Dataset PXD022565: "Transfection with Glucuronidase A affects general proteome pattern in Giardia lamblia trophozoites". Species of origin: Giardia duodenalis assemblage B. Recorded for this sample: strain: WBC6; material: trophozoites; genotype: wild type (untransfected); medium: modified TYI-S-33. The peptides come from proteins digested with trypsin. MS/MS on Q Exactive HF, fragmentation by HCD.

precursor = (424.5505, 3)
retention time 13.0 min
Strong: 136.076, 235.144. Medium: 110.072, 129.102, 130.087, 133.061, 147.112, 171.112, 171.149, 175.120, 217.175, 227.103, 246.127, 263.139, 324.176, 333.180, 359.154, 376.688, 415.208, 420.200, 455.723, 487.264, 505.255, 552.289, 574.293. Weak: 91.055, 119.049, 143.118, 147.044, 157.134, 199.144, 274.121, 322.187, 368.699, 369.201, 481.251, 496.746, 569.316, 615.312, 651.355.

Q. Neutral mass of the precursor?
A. 1270.630 Da, i.e. (m/z − 1.00728) × 3.

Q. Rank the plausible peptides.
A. YVVASHKQPEN
Probability correct: 0.99

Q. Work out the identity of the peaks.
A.
immonium Y: 136.08
a2: 235.14
y1: 133.06
immonium H: 110.07
y8^2: 455.72
PE internal: 227.10
VV-CO internal: 171.15
y9^2: 505.26
y3: 359.15
y6^2: 376.69
y7^2: 420.20
b2: 263.14
VA internal: 171.11
VV internal: 199.14
y5: 615.31
VA-CO internal: 143.12
y9-NH3^2: 496.75
SHKQ internal: 481.25

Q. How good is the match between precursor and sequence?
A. Taking 424.5508 as the calculated m/z, the error equals -0.7 ppm.